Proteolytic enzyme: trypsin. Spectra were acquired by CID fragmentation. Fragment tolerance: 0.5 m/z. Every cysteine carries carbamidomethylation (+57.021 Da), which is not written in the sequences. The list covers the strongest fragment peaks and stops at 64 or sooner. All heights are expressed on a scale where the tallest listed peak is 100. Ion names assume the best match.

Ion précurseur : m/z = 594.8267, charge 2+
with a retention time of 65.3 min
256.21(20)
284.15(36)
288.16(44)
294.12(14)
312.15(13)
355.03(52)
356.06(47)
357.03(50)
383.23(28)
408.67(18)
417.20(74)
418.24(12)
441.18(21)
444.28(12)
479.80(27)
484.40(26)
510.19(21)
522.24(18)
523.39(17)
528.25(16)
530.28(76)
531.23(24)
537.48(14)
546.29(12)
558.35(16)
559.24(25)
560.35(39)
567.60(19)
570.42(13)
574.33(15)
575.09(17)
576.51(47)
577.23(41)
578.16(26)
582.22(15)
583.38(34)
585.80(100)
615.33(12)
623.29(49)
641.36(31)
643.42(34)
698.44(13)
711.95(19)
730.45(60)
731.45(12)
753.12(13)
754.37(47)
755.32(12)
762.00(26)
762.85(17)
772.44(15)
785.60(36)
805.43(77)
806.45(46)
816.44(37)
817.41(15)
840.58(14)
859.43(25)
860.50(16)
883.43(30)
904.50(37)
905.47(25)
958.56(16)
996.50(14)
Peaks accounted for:
ion	m/z
y2 +LR	288.16
y3 +E	417.20
y4 +L	530.28
y5 +L	643.42
y6 +S	730.45
y7 +E	859.43
y8 +V	958.56
y8++	479.80
b5	546.29
b7 +LL	772.44
b3-H2O	312.15
b4-H2O	441.18
b5-H2O	528.25
b7-H2O	754.37
b8-H2O	883.43
b9-H2O	996.50
precursor-H2O++	585.80
y3 iso1	418.24
y4 iso1	531.23
y6 iso1	731.45
b7-H2O iso1	755.32
y7 iso1	860.50
Candidate peptides:
1. ETVESLLELR | very strong, 99%
Modifications: none | Chemical formula: C51H89N13O19 | Monoisotopic mass: 1187.6398 Da | Mass error: -0.8 ppm | Intensity explained: 38%